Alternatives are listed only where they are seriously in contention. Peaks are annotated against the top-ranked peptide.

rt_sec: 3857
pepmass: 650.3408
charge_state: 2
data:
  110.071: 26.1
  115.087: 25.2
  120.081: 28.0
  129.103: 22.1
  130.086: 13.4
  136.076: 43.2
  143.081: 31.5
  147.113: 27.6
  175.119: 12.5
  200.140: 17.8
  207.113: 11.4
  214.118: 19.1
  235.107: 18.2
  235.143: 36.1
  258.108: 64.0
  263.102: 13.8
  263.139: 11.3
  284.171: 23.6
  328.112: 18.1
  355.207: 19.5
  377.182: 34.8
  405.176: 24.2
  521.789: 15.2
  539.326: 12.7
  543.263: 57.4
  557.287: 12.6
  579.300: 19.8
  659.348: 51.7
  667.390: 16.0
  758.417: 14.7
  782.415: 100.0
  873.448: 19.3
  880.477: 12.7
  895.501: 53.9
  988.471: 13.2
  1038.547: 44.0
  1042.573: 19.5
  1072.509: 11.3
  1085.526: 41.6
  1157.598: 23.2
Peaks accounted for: 147.113 y1+, 284.171 y2+, 355.207 y3+, 539.326 y5+, 667.390 y6+, 782.415 y7+, 895.501 y8+, 1042.573 y9+, 521.789 y9++, 1157.598 y10+, 579.300 y10++, 143.081 b2+, 258.108 b3+, 405.176 b4+, 129.103 y1-H2O+, 130.086 y1-NH3+, 115.087 a2+, 377.182 a4+, 235.107 internal DF-CO, 263.102 internal DF, 110.071 immonium H, 120.081 immonium F
Plausible peptides: {"AADFIDQALAHK": "99%"}
Calculated mass: 1298.6619 Da; Cleavages seen: 9 of 11; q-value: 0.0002; Source protein: Dual specificity protein phosphatase (Dusp3, A0ABK0LDS2); Organism: Rattus norvegicus; Neutral mass: 1298.667 Da; Stretches of unproven order: A8-L9

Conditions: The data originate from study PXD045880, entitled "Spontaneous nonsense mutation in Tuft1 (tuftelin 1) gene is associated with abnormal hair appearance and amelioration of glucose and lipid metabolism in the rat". Sample origin: Rattus norvegicus. Conditions of this sample: strain: BXH6 recombinant inbred; material: liver; genotype: wild type. The digesting enzyme was trypsin. Which instrument and fragmentation? Orbitrap Exploris 480 and HCD.